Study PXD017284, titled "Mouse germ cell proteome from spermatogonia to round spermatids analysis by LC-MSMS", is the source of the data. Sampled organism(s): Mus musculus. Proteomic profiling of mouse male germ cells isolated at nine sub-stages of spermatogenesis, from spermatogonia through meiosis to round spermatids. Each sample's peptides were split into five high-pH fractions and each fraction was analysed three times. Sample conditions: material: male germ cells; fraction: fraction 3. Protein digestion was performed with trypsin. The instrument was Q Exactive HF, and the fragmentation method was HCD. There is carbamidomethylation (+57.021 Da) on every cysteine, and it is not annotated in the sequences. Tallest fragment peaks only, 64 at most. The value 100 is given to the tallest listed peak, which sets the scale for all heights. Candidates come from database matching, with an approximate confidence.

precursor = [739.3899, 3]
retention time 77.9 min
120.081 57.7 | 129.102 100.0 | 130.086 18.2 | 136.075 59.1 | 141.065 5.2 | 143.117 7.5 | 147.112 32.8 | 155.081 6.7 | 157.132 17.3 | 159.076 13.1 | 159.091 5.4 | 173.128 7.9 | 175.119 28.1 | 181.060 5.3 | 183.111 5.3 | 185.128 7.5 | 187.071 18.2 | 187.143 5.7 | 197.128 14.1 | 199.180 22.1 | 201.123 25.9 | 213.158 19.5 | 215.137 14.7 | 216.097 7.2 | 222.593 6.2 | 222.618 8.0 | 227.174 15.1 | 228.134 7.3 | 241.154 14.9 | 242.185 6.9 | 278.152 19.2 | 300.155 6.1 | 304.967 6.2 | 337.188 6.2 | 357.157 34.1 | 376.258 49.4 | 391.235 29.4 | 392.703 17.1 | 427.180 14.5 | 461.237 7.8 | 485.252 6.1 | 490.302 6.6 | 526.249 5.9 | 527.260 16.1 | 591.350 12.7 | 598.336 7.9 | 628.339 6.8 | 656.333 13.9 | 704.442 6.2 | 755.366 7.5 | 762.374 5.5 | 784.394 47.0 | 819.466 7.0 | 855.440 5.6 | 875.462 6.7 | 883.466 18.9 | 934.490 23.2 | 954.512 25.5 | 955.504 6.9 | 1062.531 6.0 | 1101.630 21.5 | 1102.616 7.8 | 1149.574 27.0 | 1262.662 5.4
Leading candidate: GELKPMQVALSQDDLTVLMK - 99%
PTMs: none
Formula: C96H166N24O31S2
Calculated monoisotopic mass: 2215.1592 Da
Error: -5.1 ppm
Protein: Intermembrane lipid transfer protein VPS13C (Vps13c, Q8BX70)
Position in protein: 1858-1877
Measured neutral mass: 2215.148 Da
Order not shown by the fragments: G1-E2, K4-M6
Peak labels: 129.102: y1-H2O, 130.086: y1-NH3, 147.112: y1, 159.076: a2, 187.071: b2, 278.152: y2, 300.155: b3, 357.157: internal PMQ, 391.235: y3, 392.703: b7++, 485.252: internal KPMQ, 490.302: y4, 527.260: internal PMQVA, 591.350: y5, 656.333: b6, 704.442: y6, 784.394: b7, 819.466: y7, 883.466: b8, 934.490: y8, 954.512: b9, 1062.531: y9, 1149.574: y10, 1262.662: y11